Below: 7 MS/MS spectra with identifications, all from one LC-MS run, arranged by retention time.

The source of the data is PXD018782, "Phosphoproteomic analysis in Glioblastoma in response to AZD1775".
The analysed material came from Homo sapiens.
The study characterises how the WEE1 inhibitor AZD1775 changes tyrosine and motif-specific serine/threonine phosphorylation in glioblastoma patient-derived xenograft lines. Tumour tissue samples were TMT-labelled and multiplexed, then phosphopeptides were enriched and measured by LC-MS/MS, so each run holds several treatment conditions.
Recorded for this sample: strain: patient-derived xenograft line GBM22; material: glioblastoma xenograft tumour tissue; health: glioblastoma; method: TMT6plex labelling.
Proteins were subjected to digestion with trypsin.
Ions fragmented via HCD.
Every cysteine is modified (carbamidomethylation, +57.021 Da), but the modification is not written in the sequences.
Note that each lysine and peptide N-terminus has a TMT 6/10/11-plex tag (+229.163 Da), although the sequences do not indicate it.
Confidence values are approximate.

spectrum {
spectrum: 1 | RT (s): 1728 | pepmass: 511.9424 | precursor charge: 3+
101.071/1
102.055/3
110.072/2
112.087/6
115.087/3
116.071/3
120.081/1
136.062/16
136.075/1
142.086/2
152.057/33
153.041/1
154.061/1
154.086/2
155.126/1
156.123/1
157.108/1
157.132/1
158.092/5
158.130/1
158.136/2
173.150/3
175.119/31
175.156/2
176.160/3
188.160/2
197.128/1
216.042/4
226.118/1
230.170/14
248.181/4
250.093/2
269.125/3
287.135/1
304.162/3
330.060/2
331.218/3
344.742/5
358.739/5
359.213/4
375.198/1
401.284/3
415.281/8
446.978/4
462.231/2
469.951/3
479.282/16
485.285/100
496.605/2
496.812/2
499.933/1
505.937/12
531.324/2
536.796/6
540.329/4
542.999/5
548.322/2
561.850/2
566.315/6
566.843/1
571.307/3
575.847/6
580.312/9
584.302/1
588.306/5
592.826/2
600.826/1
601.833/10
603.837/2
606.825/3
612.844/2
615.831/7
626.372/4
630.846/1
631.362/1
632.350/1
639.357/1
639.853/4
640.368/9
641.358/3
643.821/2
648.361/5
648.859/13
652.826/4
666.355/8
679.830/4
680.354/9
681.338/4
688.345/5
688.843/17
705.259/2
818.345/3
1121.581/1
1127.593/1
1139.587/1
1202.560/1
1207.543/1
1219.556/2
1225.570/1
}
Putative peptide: EKIY[+79.9663]SAER
Conf.: 98%
Alternative assignments: -
Chemical formula: C59[13C]8H111N14[15N]2O22P
Bonds covered: 7 of 7
From protein: Thioredoxin reductase 1, cytoplasmic (TXNRD1, Q16881)
Annotated peaks: 102.055: immonium E, 112.087: immonium R-NH3, 136.075: immonium Y, 157.108: y1-H2O+, 158.092: y1-NH3+, 175.119: y1+, 216.042: immonium Y(ph), 230.170: whole tag, 287.135: y2-NH3+, 304.162: y2+, 331.218: a1+, 358.739: b2++, 359.213: b1+, 375.198: y3+, 415.281: b3++, 462.231: y4+, 479.282: precursor-H3PO4+++, 505.937: precursor-H2O+++, 536.796: b4++, 571.307: b5-H2O++, 580.312: b5++, 588.306: y7++, 606.825: b6-H2O++, 615.831: b6++, 680.354: b7++, 705.259: y5+, 818.345: y6+

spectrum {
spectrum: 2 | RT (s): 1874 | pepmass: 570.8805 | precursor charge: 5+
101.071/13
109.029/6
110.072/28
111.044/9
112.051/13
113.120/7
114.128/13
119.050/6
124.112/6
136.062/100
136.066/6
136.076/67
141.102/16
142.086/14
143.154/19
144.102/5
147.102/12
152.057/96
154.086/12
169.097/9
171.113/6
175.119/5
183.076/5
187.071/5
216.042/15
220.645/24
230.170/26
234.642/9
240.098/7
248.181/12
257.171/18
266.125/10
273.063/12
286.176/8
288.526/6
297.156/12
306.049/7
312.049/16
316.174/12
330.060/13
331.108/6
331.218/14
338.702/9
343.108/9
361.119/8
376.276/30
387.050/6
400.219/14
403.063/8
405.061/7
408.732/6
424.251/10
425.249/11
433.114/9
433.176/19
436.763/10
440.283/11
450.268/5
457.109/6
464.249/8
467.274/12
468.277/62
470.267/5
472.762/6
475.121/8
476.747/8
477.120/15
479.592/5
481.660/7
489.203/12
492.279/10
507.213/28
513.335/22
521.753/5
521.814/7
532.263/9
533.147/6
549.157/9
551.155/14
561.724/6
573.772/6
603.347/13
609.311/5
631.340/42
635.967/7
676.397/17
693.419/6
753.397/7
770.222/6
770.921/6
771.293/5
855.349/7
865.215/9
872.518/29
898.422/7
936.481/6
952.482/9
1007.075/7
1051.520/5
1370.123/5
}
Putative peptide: THYPAQQGEY[+79.9663]QTHQPVYHK
Conf.: 95%
Alternative assignments: -
Chemical formula: C120[13C]8H187N32[15N]2O38P
Bonds covered: 10 of 18
From protein: BAG family molecular chaperone regulator 3 (BAG3, O95817)
Annotated peaks: 101.071: immonium Q, 110.072: immonium H, 136.076: immonium Y, 216.042: immonium Y(ph), 230.170: whole tag, 234.642: b2++, 257.171: y2++, 297.156: int. PAQ, 316.174: b3++, 331.218: b1+, 338.702: y3++, 376.276: y1+, 400.219: b5++, 436.763: y5++, 440.283: a2+, 450.268: b2-H2O+, 464.249: b6++, 468.277: b2+, 492.279: y6-NH3++, 513.335: y2+, 603.347: a3+, 631.340: b3+, 676.397: y3+, 872.518: y5+, 898.422: y12++

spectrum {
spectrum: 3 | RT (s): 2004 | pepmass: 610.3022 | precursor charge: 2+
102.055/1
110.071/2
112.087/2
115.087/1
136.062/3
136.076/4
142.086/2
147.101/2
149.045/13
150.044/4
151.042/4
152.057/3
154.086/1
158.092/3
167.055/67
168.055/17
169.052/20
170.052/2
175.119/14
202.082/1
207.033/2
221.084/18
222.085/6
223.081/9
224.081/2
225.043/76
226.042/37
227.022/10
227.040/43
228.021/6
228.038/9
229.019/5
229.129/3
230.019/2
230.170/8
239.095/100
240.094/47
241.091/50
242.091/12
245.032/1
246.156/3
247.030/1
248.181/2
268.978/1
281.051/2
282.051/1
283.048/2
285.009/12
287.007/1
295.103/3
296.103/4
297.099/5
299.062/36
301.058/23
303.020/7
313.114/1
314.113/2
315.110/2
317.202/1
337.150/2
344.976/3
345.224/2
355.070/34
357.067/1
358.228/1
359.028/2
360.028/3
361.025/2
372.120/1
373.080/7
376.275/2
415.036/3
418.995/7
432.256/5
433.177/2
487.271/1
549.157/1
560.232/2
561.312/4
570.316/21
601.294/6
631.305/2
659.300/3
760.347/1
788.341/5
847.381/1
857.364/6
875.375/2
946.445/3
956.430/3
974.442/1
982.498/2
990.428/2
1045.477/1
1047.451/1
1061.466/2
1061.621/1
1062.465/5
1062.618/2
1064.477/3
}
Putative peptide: SY[+79.9663]VESVAR
Conf.: 90%
Alternative assignments: -
Chemical formula: C47[13C]4H84N12[15N]O19P
Bonds covered: 7 of 7
From protein: Tensin-1 (TNS1, Q9HBL0)
Annotated peaks: 102.055: immonium E, 112.087: immonium R-NH3, 136.076: immonium Y, 158.092: y1-NH3+, 175.119: y1+, 229.129: y2-NH3+, 230.170: whole tag, 246.156: y2+, 317.202: b1+, 345.224: y3+, 432.256: y4+, 560.232: b2+, 561.312: precursor-H3PO4++, 601.294: precursor-H2O++, 631.305: a3+, 659.300: b3+, 760.347: a4+, 788.341: b4+, 847.381: a5+, 857.364: b5-H2O+, 875.375: b5+, 946.445: a6+, 956.430: b6-H2O+, 974.442: b6+, 1045.477: b7+

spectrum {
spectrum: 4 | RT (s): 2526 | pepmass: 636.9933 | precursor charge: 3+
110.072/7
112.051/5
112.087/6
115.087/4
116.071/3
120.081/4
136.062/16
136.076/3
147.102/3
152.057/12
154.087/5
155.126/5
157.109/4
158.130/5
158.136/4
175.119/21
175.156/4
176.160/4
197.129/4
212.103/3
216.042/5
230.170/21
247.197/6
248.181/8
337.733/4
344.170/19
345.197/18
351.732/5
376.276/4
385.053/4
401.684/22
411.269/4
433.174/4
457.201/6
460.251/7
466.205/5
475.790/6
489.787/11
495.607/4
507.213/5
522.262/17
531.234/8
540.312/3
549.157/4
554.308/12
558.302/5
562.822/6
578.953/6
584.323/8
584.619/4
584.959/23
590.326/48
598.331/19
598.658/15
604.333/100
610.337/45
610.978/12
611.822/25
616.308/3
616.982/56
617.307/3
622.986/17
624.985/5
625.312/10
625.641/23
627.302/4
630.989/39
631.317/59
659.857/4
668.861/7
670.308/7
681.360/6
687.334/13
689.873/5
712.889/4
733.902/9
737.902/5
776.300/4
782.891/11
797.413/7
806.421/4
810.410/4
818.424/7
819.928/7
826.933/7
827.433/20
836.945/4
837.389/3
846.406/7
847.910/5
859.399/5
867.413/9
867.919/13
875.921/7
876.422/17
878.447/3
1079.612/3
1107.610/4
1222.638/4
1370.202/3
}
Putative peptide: DKFEEDRIY[+79.9663]R
Conf.: 99%
Alternative assignments: -
Chemical formula: C76[13C]8H132N19[15N]2O27P
Bonds covered: 7 of 9
From protein: Acetyl-CoA carboxylase 1 (ACACA, Q13085)
Annotated peaks: 112.087: immonium R-NH3, 120.081: immonium F, 136.076: immonium Y, 157.109: y1-H2O+, 175.119: y1+, 216.042: immonium Y(ph), 230.170: whole tag, 344.170: y4++, 345.197: b1+, 351.732: b2++, 401.684: y5++, 457.201: y6-H2O++, 466.205: y6++, 489.787: b4++, 522.262: y9+++, 531.234: y3+, 554.308: b5++, 604.333: precursor-H3PO4+++, 611.822: b6++, 630.989: precursor-H2O+++, 631.317: precursor-NH3+++, 670.308: y4-NH3+, 681.360: b7-NH3++, 687.334: y4+, 689.873: b7++, 737.902: b8-NH3++, 782.891: y9++, 1079.612: a5+, 1107.610: b5+, 1222.638: b6+

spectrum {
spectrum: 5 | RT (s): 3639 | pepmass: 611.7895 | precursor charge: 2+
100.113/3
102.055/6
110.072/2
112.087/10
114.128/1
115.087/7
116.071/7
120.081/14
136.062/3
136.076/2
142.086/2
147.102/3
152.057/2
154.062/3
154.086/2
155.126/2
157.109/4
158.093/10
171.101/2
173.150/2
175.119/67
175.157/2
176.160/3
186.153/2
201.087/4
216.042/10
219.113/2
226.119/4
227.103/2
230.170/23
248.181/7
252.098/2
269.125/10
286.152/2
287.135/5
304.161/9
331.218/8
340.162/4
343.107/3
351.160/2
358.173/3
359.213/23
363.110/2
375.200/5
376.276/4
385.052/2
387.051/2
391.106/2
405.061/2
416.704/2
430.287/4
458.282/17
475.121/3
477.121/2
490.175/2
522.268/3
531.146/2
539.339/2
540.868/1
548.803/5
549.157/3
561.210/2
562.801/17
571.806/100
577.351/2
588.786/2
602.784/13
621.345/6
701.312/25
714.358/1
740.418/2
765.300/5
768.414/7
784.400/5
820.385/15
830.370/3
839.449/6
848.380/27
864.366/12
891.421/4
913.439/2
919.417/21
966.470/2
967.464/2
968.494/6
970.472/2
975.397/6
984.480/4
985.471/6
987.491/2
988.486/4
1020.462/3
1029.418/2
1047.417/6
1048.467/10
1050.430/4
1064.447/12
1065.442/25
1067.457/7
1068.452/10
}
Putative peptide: EVY[+79.9663]FAER
Conf.: 99%
Alternative assignments: -
Chemical formula: C50[13C]4H81N11[15N]O18P
Bonds covered: 6 of 6
From protein: Cysteine-rich protein 1 (CRIP1, P50238)
Annotated peaks: 102.055: immonium E, 112.087: immonium R-NH3, 120.081: immonium F, 136.076: immonium Y, 157.109: y1-H2O+, 158.093: y1-NH3+, 175.119: y1+, 201.087: int. AE, 216.042: immonium Y(ph), 219.113: int. FA, 230.170: whole tag, 286.152: y2-H2O+, 287.135: y2-NH3+, 304.161: y2+, 331.218: a1+, 343.107: int. VY[+79.9663], 358.173: y3-NH3+, 359.213: b1+, 363.110: int. Y[+79.9663]F-CO, 375.200: y3+, 391.106: int. Y[+79.9663]F, 430.287: a2+, 458.282: b2+, 490.175: int. VY[+79.9663]F, 522.268: y4+, 561.210: int. VY[+79.9663]FA, 562.801: precursor-H3PO4++, 602.784: precursor-H2O++, 701.312: b3+, 765.300: y5+, 820.385: a4+, 830.370: b4-H2O+, 848.380: b4+, 864.366: y6+, 891.421: a5+, 919.417: b5+, 1020.462: a6+, 1048.467: b6+

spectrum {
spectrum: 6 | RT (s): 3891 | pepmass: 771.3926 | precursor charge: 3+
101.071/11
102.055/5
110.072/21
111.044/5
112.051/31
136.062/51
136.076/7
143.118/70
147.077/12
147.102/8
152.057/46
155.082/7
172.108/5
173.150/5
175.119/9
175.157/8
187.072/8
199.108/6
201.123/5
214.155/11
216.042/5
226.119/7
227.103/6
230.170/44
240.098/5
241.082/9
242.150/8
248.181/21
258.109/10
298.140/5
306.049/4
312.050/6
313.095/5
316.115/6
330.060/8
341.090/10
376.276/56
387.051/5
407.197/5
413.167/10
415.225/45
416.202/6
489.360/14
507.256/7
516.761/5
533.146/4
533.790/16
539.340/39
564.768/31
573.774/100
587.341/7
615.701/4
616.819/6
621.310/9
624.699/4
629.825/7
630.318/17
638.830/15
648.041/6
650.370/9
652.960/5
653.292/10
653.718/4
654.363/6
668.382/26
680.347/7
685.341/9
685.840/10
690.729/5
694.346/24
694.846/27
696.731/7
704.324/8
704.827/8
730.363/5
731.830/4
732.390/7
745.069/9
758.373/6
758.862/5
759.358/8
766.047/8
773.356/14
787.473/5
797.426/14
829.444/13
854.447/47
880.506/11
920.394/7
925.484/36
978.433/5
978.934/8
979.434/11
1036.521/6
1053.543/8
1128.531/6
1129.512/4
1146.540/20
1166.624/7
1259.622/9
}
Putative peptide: TRY[+79.9663]TVTDLQAGEEYK
Conf.: 99%
Alternative assignments: -
Chemical formula: C93[13C]8H161N22[15N]2O35P
Bonds covered: 9 of 14
From protein: Titin (TTN, Q8WZ42)
Annotated peaks: 101.071: immonium Q, 102.055: immonium E, 136.076: immonium Y, 216.042: immonium Y(ph), 230.170: whole tag, 240.098: int. AGE-H2O, 258.109: int. AGE, 316.115: int. GEE, 376.276: y1+, 407.197: b4-H2O++, 416.202: b4++, 507.256: b6-H2O++, 539.340: y2+, 564.768: b7-H2O++, 573.774: b7++, 621.310: b8-H2O++, 630.318: b8++, 650.370: y3-H2O+, 668.382: y3+, 685.341: b9-H2O++, 685.840: b9-H2O++ M+1, 694.346: b9++, 694.846: b9++ M+1, 732.390: y11-H2O++, 758.373: b11++, 797.426: y4+, 854.447: y5+, 925.484: y6+, 1036.521: y7-NH3+, 1053.543: y7+, 1128.531: b7-H2O+, 1129.512: b7-NH3+, 1146.540: b7+, 1166.624: y8+, 1259.622: b8+

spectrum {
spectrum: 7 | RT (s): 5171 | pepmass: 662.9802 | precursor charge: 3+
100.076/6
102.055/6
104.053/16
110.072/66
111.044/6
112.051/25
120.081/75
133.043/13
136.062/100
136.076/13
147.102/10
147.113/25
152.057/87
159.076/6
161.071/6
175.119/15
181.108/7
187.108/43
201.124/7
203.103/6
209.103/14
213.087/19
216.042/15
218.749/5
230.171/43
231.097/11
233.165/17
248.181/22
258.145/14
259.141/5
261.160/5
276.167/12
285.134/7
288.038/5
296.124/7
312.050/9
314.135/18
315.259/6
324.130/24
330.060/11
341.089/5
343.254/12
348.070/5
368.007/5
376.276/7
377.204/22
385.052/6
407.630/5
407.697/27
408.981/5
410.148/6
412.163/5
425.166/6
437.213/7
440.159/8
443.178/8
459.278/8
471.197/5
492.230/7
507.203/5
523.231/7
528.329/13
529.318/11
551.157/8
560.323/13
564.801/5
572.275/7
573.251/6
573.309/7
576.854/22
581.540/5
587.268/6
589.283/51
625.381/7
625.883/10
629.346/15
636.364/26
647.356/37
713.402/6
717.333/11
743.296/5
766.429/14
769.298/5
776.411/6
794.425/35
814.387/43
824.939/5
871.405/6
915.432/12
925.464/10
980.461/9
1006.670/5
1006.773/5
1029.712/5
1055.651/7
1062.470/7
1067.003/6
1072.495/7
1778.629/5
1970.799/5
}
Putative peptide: TAGTSFMM[+15.9949]TPY[+79.9663]VVTR
Conf.: 99%
Alternative assignments: -
Chemical formula: C81[13C]4H137N19[15N]O28PS2
Bonds covered: 10 of 14
Annotated peaks: 104.053: immonium M, 120.081: immonium F, 136.076: immonium Y, 175.119: y1+, 216.042: immonium Y(ph), 230.171: whole tag, 259.141: y2-NH3+, 276.167: y2+, 407.697: y6++, 440.159: int. PY[+79.9663]V, 459.278: b3+, 560.323: b4+, 629.346: b5-H2O+, 647.356: b5+, 717.333: y5+, 766.429: a6+, 776.411: b6-H2O+, 794.425: b6+, 814.387: y6+, 915.432: y7+, 925.464: b7+, 1062.470: y8+, 1072.495: b8+